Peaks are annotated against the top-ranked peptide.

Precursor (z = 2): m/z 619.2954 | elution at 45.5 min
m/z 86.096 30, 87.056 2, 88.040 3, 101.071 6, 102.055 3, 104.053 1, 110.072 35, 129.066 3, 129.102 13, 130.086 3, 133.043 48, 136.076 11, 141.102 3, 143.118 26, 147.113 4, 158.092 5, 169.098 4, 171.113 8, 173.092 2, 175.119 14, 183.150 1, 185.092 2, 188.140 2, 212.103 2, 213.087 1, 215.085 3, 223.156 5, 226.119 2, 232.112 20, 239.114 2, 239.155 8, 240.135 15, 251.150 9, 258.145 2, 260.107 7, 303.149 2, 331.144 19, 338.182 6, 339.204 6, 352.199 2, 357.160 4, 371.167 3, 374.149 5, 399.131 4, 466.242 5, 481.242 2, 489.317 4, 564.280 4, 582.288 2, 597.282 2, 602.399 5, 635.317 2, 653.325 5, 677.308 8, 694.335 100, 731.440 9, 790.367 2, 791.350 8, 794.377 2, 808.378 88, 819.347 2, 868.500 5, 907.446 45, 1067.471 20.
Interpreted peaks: 175.119 (y(1) +R), 338.182 (y(2) +Y), 466.242 (y(3) +Q), 597.282 (y(4) +M), 694.335 (y(5) +P), 808.378 (y(6) +N), 907.446 (y(7) +V), 1067.471 (y(8) +C(+57.02)), 171.113 (b(2) +GL), 331.144 (b(3) +C(+57.02)), 158.092 (y(1)-NH3), 677.308 (y(5)-NH3), 791.350 (y(6)-NH3), 143.118 (a(2)), 303.149 (a(3)), 212.103 (int. NP), 232.112 (int. C(+57.02)V-CO), 260.107 (int. C(+57.02)V), 357.160 (int. PMQ), 374.149 (int. C(+57.02)VN), 86.096 (Imm-L/I), 87.056 (Imm-N), 101.071 (Imm-Q), 104.053 (Imm-M), 133.043 (Imm-C(cam)), 136.076 (Imm-Y)
First choice: GLC(+57.02)VNPMQYR
ID confidence: near certain, 99%
Competing matches: n/a
Mods: carbamidomethylation on C3; Elemental formula: C52H84N16O15S2; Theoretical neutral mass: 1236.5743 Da; Cleavages seen: 8 of 9; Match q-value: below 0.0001; Protein match: Fibrillin-2-like (A0A3Q0KBG5); Location: 144-153; Species: Schistosoma mansoni; Measured neutral mass: 1236.576 Da; Order not shown by the fragments: G1-L2
Apparently also in the isolation window: HLTETATQATSVTTHIVESSQHEIVSKR, 5+, precursor 618.92. Ions: 251.150 (b(2)), 352.199 (b(3)), 481.242 (b(4)), 489.317 (y(4)), 582.288 (b(5)), 602.399 (y(5)), 653.325 (b(6)), 731.440 (y(6)), 868.500 (y(7))

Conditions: Taxonomy: Schistosoma mansoni. Recorded for this sample: material: esophageal fragment; time: adult, 45 days after mouse infection. The digestion used trypsin.